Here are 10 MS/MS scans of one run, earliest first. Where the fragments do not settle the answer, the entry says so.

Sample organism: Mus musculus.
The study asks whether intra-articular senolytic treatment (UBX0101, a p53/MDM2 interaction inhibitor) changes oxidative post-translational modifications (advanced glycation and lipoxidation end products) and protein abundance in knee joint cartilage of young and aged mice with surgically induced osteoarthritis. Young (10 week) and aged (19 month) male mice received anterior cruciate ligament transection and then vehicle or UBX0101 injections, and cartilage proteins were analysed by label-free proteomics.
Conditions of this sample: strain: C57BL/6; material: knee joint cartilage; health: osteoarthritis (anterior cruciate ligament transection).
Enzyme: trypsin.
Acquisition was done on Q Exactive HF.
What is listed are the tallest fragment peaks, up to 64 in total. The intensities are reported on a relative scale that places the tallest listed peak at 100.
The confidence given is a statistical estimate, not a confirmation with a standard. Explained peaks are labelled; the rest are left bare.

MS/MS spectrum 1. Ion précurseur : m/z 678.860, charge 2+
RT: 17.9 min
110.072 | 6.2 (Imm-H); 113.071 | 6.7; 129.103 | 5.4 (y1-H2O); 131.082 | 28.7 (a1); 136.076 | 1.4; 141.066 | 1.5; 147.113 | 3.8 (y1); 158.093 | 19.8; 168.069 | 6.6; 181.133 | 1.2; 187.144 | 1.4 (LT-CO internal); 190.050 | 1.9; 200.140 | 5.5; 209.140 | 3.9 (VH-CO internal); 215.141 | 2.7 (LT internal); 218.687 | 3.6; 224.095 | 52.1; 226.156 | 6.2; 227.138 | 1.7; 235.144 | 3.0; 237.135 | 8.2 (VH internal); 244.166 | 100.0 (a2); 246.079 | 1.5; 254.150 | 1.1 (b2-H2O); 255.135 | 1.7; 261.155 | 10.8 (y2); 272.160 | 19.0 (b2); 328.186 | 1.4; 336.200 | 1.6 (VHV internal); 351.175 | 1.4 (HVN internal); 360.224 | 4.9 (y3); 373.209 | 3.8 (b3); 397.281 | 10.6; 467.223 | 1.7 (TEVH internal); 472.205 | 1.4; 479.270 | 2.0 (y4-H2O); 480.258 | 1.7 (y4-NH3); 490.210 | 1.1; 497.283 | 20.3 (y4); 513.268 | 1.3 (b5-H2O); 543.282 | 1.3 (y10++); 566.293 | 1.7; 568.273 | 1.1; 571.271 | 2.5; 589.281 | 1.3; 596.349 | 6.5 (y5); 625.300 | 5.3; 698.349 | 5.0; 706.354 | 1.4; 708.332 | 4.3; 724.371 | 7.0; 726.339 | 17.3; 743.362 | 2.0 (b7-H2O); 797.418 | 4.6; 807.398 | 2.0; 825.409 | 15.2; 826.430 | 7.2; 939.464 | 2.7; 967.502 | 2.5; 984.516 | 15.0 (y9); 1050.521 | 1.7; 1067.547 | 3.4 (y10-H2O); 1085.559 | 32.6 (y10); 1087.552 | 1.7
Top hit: (+57.02)-TLTGTTEVHVNK, medium, 70%

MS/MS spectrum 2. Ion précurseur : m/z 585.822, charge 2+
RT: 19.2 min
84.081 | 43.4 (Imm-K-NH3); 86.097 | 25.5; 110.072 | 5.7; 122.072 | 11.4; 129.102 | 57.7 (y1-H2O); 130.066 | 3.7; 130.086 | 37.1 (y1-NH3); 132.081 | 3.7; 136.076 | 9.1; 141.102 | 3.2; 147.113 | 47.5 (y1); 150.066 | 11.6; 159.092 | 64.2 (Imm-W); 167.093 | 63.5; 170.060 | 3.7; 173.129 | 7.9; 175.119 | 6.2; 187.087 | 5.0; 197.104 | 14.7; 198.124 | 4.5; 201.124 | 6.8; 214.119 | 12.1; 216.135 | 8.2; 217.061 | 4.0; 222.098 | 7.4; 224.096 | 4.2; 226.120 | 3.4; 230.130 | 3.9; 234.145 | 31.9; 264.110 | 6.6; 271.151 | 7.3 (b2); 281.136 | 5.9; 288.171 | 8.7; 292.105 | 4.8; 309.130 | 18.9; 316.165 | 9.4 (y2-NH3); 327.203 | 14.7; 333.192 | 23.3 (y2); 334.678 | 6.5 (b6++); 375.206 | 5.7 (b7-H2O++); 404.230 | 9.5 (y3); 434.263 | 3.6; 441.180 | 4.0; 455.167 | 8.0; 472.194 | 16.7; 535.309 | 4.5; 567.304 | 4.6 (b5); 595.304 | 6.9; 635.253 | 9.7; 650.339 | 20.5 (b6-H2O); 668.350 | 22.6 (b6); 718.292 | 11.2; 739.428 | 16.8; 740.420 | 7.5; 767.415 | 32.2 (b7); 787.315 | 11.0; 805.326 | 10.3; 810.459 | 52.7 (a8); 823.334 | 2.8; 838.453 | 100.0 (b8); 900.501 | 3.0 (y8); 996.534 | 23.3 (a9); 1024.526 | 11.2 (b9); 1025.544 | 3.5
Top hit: (+57.02)-GRPQATVAWK, low, 50%

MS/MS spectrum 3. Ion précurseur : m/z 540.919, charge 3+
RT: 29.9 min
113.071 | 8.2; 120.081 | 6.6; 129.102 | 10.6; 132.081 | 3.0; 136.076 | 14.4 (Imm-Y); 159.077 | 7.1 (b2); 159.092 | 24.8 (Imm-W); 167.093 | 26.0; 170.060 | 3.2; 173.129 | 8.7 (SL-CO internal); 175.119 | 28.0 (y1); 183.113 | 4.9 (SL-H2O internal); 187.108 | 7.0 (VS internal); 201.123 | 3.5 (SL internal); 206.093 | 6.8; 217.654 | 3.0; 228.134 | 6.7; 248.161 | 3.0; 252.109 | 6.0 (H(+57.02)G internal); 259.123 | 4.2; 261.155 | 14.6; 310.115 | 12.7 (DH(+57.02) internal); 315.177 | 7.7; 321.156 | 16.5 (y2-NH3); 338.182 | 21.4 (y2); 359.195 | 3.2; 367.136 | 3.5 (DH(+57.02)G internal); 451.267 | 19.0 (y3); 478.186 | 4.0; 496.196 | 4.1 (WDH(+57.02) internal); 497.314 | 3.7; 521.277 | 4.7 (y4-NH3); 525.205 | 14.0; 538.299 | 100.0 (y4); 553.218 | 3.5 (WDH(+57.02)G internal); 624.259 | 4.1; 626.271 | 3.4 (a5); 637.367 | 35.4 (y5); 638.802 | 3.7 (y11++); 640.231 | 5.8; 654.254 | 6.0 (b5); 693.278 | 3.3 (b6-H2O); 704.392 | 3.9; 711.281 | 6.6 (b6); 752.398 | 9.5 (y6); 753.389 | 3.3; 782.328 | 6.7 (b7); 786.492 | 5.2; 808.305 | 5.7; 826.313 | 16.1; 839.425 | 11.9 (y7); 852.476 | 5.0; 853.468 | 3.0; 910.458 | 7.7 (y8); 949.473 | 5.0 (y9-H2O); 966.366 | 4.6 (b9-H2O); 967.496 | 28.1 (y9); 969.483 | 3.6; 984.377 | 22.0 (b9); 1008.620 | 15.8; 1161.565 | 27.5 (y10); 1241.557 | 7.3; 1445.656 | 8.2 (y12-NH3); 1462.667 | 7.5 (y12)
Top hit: GTWDH(+57.02)GASDVSLYR, fairly high, 85%

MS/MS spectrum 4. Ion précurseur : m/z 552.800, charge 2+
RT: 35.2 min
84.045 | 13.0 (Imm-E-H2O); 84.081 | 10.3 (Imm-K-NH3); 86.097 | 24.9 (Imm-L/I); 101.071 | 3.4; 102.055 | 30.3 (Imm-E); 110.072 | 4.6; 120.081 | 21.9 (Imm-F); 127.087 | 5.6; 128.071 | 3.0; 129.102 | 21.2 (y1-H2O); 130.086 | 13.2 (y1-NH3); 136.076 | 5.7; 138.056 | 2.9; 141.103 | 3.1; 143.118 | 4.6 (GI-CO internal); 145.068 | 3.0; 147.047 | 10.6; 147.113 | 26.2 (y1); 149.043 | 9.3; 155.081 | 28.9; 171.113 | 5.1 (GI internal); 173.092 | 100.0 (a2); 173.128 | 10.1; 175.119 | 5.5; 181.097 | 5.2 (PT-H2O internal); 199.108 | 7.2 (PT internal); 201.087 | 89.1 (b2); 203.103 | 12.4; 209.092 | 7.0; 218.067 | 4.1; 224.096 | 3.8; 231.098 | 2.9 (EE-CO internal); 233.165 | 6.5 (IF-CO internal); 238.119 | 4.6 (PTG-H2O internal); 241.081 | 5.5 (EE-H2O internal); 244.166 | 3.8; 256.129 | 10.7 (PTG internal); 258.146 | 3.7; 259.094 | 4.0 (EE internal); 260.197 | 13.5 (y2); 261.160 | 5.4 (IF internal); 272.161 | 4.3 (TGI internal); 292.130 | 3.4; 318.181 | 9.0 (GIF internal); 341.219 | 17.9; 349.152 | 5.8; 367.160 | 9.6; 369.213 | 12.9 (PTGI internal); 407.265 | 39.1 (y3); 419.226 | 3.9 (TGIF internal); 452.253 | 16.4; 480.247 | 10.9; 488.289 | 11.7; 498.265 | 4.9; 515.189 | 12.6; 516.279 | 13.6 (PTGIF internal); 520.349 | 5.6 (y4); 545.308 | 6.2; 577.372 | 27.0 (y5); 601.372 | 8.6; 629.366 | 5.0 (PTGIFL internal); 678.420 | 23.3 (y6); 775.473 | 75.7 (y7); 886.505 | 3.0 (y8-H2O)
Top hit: AEEPTGIFLK, high, 99%

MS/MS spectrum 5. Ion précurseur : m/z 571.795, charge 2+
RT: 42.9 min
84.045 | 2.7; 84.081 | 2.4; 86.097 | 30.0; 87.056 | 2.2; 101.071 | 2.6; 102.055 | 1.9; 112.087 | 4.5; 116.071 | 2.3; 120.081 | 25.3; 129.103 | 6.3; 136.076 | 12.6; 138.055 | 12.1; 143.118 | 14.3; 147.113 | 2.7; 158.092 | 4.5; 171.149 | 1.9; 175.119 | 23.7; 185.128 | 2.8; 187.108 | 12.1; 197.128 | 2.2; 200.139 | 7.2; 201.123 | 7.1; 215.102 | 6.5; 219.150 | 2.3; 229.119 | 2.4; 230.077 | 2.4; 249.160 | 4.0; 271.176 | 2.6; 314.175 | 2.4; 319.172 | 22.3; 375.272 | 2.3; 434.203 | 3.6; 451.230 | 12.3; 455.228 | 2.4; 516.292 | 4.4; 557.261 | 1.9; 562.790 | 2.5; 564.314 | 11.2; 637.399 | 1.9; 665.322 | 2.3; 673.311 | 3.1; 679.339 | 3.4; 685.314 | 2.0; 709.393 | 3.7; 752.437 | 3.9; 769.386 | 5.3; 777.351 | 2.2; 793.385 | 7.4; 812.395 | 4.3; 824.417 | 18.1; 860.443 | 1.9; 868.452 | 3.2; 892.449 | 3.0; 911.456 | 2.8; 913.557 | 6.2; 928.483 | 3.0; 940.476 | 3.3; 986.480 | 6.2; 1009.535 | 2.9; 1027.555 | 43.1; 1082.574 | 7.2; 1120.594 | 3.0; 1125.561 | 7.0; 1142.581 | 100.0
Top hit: none found

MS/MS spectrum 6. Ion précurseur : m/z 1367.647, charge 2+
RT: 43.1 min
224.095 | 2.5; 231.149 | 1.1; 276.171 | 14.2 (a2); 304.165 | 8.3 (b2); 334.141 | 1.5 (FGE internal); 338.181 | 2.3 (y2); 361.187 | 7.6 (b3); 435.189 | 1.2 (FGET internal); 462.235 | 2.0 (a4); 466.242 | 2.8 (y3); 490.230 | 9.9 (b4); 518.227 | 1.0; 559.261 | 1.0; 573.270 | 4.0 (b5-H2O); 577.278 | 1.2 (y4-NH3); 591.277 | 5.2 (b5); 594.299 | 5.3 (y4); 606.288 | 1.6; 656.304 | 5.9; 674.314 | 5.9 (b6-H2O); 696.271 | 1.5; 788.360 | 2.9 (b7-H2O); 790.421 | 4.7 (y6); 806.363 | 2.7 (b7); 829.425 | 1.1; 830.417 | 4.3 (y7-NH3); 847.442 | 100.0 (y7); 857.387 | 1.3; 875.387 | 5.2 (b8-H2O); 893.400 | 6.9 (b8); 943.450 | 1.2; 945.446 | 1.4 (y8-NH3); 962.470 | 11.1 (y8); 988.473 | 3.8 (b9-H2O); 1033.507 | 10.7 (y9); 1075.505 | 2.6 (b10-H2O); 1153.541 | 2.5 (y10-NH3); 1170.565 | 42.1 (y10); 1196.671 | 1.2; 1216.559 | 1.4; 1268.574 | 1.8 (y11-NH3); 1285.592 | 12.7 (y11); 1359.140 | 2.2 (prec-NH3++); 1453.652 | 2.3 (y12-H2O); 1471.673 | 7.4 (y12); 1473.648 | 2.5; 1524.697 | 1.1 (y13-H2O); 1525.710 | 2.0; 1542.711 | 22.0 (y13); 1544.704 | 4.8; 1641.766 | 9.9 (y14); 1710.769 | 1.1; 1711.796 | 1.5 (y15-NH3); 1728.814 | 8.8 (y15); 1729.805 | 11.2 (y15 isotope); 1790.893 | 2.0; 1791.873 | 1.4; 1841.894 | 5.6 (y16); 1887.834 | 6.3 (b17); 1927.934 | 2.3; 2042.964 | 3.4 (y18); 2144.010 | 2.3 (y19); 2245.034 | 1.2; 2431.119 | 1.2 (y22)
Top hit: (+57.02)-VFGETTNSLSVAWDHADGPVQQYR, medium, 70%

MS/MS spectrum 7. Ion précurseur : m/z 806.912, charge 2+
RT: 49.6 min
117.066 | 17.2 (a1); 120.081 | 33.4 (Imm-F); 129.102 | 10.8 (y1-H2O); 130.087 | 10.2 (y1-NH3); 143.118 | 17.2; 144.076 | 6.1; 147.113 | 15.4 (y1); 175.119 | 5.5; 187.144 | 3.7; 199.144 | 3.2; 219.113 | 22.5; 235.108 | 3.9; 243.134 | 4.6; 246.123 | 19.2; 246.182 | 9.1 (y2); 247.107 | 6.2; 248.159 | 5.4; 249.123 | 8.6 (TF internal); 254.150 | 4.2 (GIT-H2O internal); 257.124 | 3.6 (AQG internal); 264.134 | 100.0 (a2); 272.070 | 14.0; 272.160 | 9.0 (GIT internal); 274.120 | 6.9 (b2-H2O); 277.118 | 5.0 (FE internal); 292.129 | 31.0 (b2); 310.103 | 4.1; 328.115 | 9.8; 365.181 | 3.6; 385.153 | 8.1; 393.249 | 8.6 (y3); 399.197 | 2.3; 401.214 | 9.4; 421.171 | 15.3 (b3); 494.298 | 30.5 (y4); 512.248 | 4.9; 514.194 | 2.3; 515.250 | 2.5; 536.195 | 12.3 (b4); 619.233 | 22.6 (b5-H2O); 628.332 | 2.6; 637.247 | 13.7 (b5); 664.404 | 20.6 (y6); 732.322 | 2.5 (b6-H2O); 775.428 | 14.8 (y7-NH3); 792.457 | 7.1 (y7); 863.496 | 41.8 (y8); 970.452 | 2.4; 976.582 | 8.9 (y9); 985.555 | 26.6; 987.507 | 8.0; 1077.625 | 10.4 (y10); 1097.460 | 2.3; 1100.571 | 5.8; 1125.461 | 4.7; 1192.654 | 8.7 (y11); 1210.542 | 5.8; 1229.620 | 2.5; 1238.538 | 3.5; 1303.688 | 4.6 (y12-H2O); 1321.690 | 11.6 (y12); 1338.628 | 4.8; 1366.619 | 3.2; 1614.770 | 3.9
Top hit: (+57.02)-SFEDTIAQGITFVK, medium, 75%

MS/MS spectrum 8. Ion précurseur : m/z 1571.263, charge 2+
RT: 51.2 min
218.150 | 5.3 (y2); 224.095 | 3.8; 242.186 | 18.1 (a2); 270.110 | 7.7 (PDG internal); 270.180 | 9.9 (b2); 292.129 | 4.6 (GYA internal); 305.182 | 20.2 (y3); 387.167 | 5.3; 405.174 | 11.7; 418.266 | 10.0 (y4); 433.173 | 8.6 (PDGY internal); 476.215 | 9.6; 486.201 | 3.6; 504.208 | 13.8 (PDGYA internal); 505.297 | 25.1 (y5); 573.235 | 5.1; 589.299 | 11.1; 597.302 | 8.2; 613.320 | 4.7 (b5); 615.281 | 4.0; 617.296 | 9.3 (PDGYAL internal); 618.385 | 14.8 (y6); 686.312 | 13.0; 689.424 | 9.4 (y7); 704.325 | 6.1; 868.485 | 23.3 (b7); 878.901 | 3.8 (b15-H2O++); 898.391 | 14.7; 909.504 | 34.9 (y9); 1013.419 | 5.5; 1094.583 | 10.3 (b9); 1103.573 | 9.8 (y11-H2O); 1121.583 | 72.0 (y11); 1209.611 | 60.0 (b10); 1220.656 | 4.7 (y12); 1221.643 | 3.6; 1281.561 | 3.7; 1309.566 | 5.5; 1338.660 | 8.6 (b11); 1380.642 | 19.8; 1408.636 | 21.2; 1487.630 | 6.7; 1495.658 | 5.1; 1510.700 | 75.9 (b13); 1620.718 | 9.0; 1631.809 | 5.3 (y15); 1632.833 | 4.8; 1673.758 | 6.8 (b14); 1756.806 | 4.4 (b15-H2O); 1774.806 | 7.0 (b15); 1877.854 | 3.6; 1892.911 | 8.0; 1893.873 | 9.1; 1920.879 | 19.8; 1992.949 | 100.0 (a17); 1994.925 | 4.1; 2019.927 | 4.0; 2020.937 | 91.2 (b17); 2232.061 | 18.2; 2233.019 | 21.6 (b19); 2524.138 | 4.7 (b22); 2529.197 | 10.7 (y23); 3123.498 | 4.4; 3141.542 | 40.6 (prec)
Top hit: (+57.02)-LVIDDVRPEDEGDYTFVPDGYALSLSAK, low, 50%

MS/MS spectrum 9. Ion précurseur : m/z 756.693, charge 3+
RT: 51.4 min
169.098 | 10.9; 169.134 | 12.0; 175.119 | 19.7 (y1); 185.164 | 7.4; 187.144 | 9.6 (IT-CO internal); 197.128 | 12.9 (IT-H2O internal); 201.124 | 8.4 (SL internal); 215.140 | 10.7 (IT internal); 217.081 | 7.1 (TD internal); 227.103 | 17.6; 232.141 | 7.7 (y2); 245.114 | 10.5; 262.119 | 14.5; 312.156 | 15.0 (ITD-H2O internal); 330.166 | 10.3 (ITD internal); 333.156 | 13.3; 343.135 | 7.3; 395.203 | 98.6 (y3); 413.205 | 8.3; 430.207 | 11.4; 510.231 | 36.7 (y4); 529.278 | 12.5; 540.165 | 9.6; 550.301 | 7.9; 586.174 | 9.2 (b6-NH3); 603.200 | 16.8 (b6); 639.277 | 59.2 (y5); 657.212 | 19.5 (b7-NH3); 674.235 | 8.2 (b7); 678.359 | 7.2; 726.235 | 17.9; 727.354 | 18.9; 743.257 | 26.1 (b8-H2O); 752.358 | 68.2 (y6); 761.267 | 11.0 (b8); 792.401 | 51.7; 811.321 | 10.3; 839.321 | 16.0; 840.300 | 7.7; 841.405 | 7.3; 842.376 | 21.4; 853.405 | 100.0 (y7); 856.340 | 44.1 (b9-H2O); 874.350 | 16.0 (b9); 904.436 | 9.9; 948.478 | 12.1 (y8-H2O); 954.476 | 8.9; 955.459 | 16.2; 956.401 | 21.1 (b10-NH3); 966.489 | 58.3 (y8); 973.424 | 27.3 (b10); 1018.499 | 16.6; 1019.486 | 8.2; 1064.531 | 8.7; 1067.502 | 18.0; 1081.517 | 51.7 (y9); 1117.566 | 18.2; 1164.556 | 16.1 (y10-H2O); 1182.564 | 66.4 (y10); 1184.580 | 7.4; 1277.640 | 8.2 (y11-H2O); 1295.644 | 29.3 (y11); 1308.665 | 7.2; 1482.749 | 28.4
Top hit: GGSD(+57.02)NDASLVITDLTLEDYGR, very low, 15%; else GGSDND(+57.02)ASLVITDLTLEDYGR, very low, 15%; else (+57.02)-GGSDNDASLVITDLTLEDYGR, very low, 10%
The peaks do not settle the modification site.

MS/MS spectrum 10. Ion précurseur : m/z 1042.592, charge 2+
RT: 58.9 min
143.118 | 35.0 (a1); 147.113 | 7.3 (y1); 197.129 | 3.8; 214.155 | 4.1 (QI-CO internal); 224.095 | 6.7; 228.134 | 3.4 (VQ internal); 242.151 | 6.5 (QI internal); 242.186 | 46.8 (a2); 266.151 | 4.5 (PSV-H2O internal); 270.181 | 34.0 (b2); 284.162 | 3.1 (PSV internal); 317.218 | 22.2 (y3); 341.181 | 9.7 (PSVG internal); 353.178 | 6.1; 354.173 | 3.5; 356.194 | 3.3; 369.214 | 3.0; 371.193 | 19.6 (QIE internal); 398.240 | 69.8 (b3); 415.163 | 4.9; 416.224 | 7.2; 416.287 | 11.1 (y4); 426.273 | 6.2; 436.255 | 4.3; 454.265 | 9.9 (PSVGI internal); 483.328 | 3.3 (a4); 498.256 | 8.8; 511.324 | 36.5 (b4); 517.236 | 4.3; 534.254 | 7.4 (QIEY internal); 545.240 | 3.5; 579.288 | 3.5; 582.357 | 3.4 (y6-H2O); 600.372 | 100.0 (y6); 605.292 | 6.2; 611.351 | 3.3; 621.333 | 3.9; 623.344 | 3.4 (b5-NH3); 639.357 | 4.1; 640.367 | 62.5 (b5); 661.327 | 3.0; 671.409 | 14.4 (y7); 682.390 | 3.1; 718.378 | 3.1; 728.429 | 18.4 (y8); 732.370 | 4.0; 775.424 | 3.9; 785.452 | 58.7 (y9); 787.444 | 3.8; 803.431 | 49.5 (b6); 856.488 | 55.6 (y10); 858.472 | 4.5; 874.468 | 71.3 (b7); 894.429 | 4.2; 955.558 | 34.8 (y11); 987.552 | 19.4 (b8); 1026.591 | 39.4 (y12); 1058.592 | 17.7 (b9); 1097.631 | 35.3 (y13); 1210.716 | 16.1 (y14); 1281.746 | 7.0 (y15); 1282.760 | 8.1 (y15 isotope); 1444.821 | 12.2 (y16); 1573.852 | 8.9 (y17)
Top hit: (+57.02)-LVQIEYALAAVAGGAPSVGIK, medium, 75%